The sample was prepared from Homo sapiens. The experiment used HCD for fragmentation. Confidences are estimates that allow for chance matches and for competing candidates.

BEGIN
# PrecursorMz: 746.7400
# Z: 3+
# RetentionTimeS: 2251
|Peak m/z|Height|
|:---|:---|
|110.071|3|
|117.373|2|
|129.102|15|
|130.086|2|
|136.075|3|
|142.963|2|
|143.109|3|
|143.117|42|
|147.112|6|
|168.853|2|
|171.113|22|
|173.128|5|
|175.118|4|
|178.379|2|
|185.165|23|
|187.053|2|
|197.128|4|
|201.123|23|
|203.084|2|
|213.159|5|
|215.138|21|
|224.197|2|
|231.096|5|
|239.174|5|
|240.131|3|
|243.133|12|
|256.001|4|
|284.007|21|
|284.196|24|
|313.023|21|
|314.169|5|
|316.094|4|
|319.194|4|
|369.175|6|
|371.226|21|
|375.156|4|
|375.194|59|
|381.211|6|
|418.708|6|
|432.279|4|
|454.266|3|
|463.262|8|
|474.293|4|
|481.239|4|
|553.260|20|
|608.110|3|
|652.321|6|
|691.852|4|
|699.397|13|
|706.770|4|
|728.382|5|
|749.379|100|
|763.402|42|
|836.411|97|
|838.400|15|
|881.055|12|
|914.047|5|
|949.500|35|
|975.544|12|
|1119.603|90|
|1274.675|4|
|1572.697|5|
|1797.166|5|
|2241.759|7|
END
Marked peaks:
mz,ion
129.102,y1-18
130.086,y1-17
136.075,imm. Y
143.117,GI-28 internal
147.112,y1
171.113,GI internal
173.128,TV-28 internal
197.128,PV internal
201.123,TV internal
284.196,GII internal
369.175,PVGD internal
371.226,GIIS internal
375.194,y7^2
381.211,y3
418.708,y8^2
553.260,y5
652.321,y6
749.379,y7
836.411,y8
949.500,y9
Suggested sequence: [Carbamyl]-NGTGRYTVVKGIISPVGDAYK
Probability correct: 0.90
Elemental formula: C99H160N28O31 | Theoretical neutral mass: 2237.1804 Da | Mass error: +7.9 ppm | Matched intensity: 55% | Cleavages seen: 7 of 20 | Organism: Homo sapiens | Neutral mass: 2237.198 Da